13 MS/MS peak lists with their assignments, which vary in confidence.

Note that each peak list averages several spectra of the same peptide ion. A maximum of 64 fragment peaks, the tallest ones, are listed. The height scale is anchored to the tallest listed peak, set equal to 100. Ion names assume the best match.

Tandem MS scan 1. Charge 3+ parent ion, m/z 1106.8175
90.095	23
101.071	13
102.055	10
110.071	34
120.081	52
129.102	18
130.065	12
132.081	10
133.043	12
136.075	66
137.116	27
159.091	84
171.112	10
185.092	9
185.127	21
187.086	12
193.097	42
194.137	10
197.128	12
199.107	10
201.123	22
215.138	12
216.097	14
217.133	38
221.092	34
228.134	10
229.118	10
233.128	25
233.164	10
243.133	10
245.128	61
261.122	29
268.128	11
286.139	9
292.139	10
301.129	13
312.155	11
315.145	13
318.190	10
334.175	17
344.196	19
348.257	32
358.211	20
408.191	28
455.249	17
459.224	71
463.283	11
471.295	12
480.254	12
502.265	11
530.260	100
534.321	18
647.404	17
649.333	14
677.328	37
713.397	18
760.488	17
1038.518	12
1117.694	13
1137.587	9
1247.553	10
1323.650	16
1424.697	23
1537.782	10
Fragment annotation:
m/z 318.190: y2 +YK(+8.01)
m/z 455.249: y3 +H
m/z 1247.553: y11
m/z 315.145: b3 +AGW
m/z 137.116: y1-18
m/z 101.071: a2
m/z 268.128: internal PTS-18
m/z 286.139: internal PTS
m/z 102.055: imm. E
m/z 110.071: imm. H
m/z 120.081: imm. F
m/z 133.043: imm. C(cam)
m/z 136.075: imm. Y
m/z 159.091: imm. W
ID: AGWC(+57.02)ADYNEPTSFLNTMLSNSSMNTAHYK(+8.01)
P(correct): 60%

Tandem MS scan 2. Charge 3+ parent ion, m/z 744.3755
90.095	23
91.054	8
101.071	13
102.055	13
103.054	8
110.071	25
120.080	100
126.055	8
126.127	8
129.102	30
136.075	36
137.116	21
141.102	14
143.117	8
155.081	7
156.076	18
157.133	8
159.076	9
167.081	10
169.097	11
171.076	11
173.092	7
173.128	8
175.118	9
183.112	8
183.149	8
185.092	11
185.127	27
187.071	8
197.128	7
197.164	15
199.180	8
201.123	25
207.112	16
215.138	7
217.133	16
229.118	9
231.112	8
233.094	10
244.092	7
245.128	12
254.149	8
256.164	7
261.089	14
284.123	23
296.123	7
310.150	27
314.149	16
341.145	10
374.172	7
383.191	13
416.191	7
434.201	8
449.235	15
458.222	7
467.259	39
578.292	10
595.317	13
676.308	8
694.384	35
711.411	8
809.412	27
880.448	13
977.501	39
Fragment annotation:
m/z 185.127: y1 +R(+10.01)
m/z 256.164: y2 +A
m/z 467.259: y4 +PN
m/z 595.317: y5 +Q
m/z 694.384: y6 +V
m/z 809.412: y7 +D
m/z 880.448: y8 +A
m/z 977.501: y9 +P
m/z 578.292: y5-17
m/z 296.123: b3-17
m/z 676.308: b6-18
m/z 101.071: a1
m/z 284.123: internal PAD
m/z 383.191: internal PADV
m/z 120.080: imm. F
ID: QSPFSFVLSFNPADVQPNAR(+10.01)
P(correct): 90%

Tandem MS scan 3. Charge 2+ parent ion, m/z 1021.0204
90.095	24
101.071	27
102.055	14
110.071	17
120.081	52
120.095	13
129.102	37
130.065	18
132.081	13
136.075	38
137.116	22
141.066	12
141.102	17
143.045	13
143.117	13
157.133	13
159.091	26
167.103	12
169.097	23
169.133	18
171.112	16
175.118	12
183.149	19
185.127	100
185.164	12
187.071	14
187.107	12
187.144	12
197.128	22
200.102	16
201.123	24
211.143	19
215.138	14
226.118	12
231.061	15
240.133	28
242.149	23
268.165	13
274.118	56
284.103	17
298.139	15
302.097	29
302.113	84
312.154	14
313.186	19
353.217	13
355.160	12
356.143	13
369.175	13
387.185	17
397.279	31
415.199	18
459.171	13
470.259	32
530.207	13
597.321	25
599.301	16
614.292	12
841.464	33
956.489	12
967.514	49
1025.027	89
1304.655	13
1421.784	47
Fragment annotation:
m/z 187.071: b2 +AN(+0.98)
m/z 302.097: b3 +D
m/z 530.207: b5 +ID
m/z 102.055: imm. E
ID: AN(+0.98)DIDVPAALIDSEIDVLR(+0.98)
P(correct): 60%

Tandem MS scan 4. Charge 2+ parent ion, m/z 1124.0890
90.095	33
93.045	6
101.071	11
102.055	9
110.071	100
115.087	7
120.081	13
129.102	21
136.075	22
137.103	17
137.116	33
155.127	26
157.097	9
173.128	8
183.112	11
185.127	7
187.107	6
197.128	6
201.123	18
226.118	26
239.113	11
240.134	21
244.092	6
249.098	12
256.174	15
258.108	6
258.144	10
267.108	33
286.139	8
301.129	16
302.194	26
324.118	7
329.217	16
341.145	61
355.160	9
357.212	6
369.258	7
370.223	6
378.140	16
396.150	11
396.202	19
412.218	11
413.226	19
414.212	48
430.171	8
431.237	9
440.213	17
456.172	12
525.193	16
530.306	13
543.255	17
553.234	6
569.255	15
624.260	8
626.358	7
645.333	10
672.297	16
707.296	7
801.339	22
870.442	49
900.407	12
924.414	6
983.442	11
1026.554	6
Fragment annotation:
m/z 155.127: y1 +K(+8.01)
m/z 256.174: y2 +T
m/z 369.258: y3 +L
m/z 626.358: y5 +EQ
m/z 1026.554: y9
m/z 201.123: b2 +LS
m/z 258.144: b3 +G
m/z 357.212: b4 +V
m/z 137.116: y1-18
m/z 183.112: b2-18
m/z 240.134: b3-18
m/z 173.128: a2
m/z 329.217: a4
m/z 286.139: internal GVE
m/z 101.071: imm. Q
m/z 102.055: imm. E
m/z 110.071: imm. H
ID: LSGVEVSGNLAGHSAEIEQLTK(+8.01)
P(correct): 90%

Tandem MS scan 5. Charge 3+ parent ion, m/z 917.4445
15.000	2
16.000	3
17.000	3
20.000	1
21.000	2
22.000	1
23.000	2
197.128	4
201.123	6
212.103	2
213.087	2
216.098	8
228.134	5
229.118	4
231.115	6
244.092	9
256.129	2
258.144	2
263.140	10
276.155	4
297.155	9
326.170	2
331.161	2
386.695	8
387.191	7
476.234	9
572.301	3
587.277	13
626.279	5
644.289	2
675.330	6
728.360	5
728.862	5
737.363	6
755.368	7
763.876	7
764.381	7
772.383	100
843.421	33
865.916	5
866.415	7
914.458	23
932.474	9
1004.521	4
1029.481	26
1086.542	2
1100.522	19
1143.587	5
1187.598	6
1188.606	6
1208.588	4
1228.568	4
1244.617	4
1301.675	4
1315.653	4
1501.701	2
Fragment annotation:
m/z 276.155: y2 +EK
m/z 476.234: y4 +AE
m/z 675.330: y6 +AQ
m/z 772.383: y7 +P
m/z 386.695: y7^2
m/z 843.421: y8 +A
m/z 914.458: y9 +A
m/z 1029.481: y10 +D
m/z 1100.522: y11 +A
m/z 331.161: b3 +TQT
m/z 572.301: b6 +GAL
m/z 258.144: y2-18
m/z 387.191: y3-18
m/z 212.103: b2-18
m/z 213.087: b2-17
m/z 201.123: internal SA(+42.05)
m/z 229.118: internal A(+42.05)D
m/z 244.092: internal DGA
m/z 297.155: internal PAQ
m/z 626.279: internal PAQAEE
ID: TQTGALIM(+15.99)IFDSA(+42.05)DGAADAAPAQAEEK
P(correct): 90%

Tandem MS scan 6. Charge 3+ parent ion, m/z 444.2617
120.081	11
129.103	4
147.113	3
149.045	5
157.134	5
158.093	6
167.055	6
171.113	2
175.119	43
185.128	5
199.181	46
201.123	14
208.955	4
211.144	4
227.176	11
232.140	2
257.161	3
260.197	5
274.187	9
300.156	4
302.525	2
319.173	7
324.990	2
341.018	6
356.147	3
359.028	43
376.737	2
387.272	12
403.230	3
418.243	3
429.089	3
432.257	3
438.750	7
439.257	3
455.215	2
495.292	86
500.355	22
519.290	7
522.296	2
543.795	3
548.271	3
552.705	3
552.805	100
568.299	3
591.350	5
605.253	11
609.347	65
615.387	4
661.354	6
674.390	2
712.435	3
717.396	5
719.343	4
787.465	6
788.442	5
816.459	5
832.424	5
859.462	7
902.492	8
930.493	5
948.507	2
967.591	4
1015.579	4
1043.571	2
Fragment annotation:
m/z 175.119: y1 +R
m/z 274.187: y2 +V
m/z 387.272: y3 +I
m/z 500.355: y4 +I
m/z 403.230: y7^2 +APD(+21.98)
m/z 438.750: y8^2 +A
m/z 495.292: y9^2 +L
m/z 552.805: y10^2 +D
m/z 609.347: y11^2 +L
m/z 227.176: b2 +LL
m/z 158.093: y1-17
m/z 257.161: y2-17
m/z 717.396: y6-17
m/z 859.462: y8-17
m/z 543.795: y10-18^2
m/z 199.181: a2
m/z 157.134: internal LA-28
m/z 185.128: internal LA
m/z 300.156: internal DLA
m/z 439.257: y8^2 M+1
ID: LLDLAAPDIIVR, carrying a sodium ion in place of a proton (+21.982 Da) at an undetermined site
P(correct): 99%

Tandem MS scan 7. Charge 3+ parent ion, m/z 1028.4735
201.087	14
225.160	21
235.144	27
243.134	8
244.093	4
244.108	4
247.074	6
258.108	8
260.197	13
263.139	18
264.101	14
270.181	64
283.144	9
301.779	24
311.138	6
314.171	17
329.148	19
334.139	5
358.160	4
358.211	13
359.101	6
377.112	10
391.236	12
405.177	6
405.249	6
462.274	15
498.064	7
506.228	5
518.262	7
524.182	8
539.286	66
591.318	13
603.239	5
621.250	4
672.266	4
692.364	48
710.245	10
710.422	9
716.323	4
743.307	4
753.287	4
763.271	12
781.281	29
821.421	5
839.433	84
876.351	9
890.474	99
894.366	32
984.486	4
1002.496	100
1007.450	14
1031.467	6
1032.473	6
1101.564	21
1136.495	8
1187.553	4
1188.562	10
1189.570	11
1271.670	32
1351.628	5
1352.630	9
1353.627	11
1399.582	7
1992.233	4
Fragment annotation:
m/z 260.197: y2 +LK
m/z 391.236: y3 +M
m/z 462.274: y4 +A
m/z 591.318: y5 +E
m/z 692.364: y6 +T
m/z 839.433: y7 +F
m/z 1002.496: y8 +Y
m/z 1101.564: y9 +V
m/z 1271.670: y11 +GL
m/z 821.421: y7-18
m/z 984.486: y8-18
m/z 270.181: internal GLV
ID: GLS(+79.97)FGGS(+79.97)LICPEATRYGLVYFTEAMLK
P(correct): 35%
Alternative assignments: GLS(+79.97)FGGSLICPEAT(+79.97)RYGLVYFTEAMLK (35%); GLS(+79.97)FGGSLICPEATRY(+79.97)GLVYFTEAMLK (5%); GLSFGGS(+79.97)LICPEAT(+79.97)RYGLVYFTEAMLK (5%)
Positional isomers that this scan does not fully resolve.

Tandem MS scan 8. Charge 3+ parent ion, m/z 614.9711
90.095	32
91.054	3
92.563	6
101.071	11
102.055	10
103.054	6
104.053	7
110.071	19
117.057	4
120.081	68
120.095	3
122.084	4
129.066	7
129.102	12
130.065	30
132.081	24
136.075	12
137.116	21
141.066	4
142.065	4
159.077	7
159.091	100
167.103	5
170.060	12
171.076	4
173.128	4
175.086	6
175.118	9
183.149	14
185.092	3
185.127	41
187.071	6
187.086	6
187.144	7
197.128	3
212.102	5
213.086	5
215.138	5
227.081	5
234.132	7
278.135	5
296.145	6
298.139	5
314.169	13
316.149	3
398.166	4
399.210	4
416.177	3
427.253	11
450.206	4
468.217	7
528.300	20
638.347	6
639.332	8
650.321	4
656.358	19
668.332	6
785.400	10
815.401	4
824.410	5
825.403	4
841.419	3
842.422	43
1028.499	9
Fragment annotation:
m/z 185.127: y1 +R(+10.01)
m/z 314.169: y2 +E
m/z 427.253: y3 +I
m/z 528.300: y4 +T
m/z 656.358: y5 +Q
m/z 785.400: y6 +E
m/z 842.422: y7 +G
m/z 1028.499: y8 +W
m/z 468.217: b4
m/z 668.332: b6 +SL
m/z 815.401: b7 +F
m/z 638.347: y5-18
m/z 639.332: y5-17
m/z 824.410: y7-18
m/z 825.403: y7-17
m/z 450.206: b4-18
m/z 650.321: b6-18
m/z 159.077: internal GE-28
m/z 187.071: internal GE
m/z 187.144: internal TI-28
m/z 197.128: internal TI-18
m/z 215.138: internal TI
m/z 298.139: internal DSL-18
m/z 316.149: internal DSL
m/z 416.177: internal GEQT
m/z 101.071: imm. Q
m/z 102.055: imm. E
m/z 120.081: imm. F
m/z 159.091: imm. W
ID: TDK(+8.01)DSLFWGEQTIER(+10.01)
P(correct): 99%

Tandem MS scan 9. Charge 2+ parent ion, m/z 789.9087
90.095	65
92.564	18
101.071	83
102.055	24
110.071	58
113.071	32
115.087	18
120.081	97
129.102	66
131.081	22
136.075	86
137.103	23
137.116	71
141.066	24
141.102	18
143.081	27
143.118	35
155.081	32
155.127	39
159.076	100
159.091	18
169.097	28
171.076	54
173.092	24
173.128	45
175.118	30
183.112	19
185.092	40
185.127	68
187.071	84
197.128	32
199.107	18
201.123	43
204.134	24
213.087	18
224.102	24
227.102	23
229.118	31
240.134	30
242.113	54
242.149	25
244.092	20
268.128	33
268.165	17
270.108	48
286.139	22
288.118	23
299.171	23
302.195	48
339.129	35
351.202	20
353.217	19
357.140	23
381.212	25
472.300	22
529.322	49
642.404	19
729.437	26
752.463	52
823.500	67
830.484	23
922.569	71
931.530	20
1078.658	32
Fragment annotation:
m/z 155.127: y1 +K(+8.01)
m/z 302.195: y2 +F
m/z 472.300: y4 +GL
m/z 529.322: y5 +G
m/z 642.404: y6 +L
m/z 729.437: y7 +S
m/z 830.484: y8 +T
m/z 931.530: y9 +T
m/z 187.071: b2 +DA
m/z 288.118: b3 +T
m/z 137.116: y1-18
m/z 270.108: b3-18
m/z 357.140: b4-18
m/z 159.076: a2
m/z 120.081: imm. F
ID: DATSATTTTSLGGLFK(+8.01)
P(correct): 99%

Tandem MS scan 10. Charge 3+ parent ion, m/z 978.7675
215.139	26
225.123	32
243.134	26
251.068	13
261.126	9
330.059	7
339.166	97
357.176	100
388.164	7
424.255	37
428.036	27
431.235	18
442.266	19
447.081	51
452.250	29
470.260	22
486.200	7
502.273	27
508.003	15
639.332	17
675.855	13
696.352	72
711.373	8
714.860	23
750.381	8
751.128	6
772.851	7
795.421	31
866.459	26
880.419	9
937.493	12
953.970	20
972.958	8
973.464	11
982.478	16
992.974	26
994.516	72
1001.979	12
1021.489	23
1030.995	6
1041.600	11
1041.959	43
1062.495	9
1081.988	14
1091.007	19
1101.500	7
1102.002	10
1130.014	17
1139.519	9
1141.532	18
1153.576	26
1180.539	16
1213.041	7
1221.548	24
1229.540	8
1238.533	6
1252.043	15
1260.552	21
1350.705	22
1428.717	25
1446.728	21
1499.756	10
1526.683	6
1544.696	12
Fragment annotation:
m/z 431.235: y3 +QQR
m/z 502.273: y4 +A
m/z 639.332: y5 +H
m/z 696.352: y6 +G
m/z 795.421: y7 +V
m/z 866.459: y8 +A
m/z 937.493: y9 +A
m/z 994.516: y10 +G
m/z 1350.705: y13 +PMK
m/z 675.855: y13^2
m/z 711.373: y14^2 +A
m/z 953.970: y19^2
m/z 982.478: y20^2 +G
m/z 1062.495: y22^2 +GC
m/z 243.134: b2 +EL
m/z 357.176: b3 +N
m/z 470.260: b4 +I
m/z 225.123: b2-18
m/z 339.166: b3-18
m/z 452.250: b4-18
m/z 215.139: a2
m/z 442.266: a4
m/z 388.164: internal NIC(+57.02)
m/z 486.200: internal PGAME
ID: ELNIC(+57.02)T(+79.97)GCGPGAMEAPMKGAAVGHAQQR
P(correct): 99%

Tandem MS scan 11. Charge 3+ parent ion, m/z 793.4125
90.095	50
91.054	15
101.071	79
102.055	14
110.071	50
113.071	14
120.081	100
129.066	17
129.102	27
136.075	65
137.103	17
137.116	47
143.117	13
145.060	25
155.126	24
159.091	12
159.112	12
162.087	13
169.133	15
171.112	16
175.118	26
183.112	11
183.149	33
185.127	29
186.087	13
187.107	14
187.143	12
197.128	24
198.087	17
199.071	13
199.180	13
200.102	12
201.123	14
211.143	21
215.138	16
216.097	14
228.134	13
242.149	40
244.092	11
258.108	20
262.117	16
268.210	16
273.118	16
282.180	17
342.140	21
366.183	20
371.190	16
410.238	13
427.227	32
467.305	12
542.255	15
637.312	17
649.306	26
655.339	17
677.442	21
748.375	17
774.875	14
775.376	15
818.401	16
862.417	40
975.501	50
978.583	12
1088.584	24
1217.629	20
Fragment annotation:
m/z 155.126: y1 +K(+8.01)
m/z 268.210: y2 +L
m/z 467.305: y4 +AQ
m/z 677.442: y6 +PL
m/z 978.583: y9 +GPF
m/z 145.060: b2 +SG
m/z 273.118: b3 +Q
m/z 137.116: y1-18
m/z 342.140: b4-18
m/z 282.180: internal PLA
m/z 410.238: internal PLAQ
m/z 101.071: imm. Q
m/z 102.055: imm. E
m/z 110.071: imm. H
m/z 120.081: imm. F
ID: SGQSVIFNESVDHGPFPLAQLK(+8.01)
P(correct): 90%

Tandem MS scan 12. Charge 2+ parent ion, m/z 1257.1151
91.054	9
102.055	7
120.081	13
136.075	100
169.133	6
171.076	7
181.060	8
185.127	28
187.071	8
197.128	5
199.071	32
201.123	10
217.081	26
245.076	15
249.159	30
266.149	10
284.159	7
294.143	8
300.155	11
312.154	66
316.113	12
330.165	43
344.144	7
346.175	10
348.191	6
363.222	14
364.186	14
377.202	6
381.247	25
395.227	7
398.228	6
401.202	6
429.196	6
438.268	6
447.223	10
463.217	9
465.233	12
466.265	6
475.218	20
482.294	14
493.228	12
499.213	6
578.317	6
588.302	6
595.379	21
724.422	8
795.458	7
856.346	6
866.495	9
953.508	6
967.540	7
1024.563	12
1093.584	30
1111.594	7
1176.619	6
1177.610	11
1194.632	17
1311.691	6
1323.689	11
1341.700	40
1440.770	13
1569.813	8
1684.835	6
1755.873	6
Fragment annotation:
m/z 217.081: b2 +ES
m/z 330.165: b3 +L
m/z 493.228: b4 +Y
m/z 199.071: b2-18
m/z 312.154: b3-18
m/z 475.218: b4-18
m/z 588.302: b5-18
m/z 102.055: a1
m/z 465.233: a4
m/z 300.155: internal LAD
m/z 316.113: internal ADE
m/z 344.144: internal DEV
m/z 346.175: internal SLY-18
m/z 348.191: internal YLA
m/z 364.186: internal SLY
m/z 429.196: internal LADE
m/z 463.217: internal YLAD
m/z 120.081: imm. F
m/z 136.075: imm. Y
ID: ESLYLADEVFM(+57.02)SGTAAEITPVR(+57.02)
P(correct): 55%

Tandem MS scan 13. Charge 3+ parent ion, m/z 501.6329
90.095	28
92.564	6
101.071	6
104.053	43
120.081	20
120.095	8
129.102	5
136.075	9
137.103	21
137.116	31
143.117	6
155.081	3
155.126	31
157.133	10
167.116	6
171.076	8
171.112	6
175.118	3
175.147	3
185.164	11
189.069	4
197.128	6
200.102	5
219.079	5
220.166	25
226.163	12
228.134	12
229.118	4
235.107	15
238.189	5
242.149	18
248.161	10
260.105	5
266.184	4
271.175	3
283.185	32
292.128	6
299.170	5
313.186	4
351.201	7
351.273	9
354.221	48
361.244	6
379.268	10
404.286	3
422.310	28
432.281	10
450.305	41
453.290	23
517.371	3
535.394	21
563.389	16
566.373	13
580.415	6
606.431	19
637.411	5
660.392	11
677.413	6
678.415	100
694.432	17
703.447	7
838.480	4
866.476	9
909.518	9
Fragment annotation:
m/z 155.126: y1 +K(+8.01)
m/z 226.163: y2 +A
m/z 283.185: y3 +G
m/z 354.221: y4 +A
m/z 453.290: y5 +V
m/z 566.373: y6 +L
m/z 637.411: y7 +A
m/z 694.432: y8 +G
m/z 266.184: b2 +R(+10.01)V
m/z 379.268: b3 +L
m/z 450.305: b4 +A
m/z 563.389: b5 +L
m/z 678.415: b6 +D
m/z 866.476: b8 +MG
m/z 137.116: y1-18
m/z 238.189: a2
m/z 351.273: a3
m/z 422.310: a4
m/z 535.394: a5
m/z 838.480: a8
m/z 143.117: internal VA-28
m/z 171.112: internal VA
m/z 189.069: internal MG
m/z 200.102: internal AGA
m/z 228.134: internal VAG
m/z 229.118: internal LD
m/z 242.149: internal GAL
m/z 260.105: internal MGA
m/z 299.170: internal VAGA
m/z 104.053: imm. M
ID: R(+10.01)VLALDMGALVAGAK(+8.01)
P(correct): 99%

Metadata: This one is from Escherichia coli. Fragmentation technique: HCD.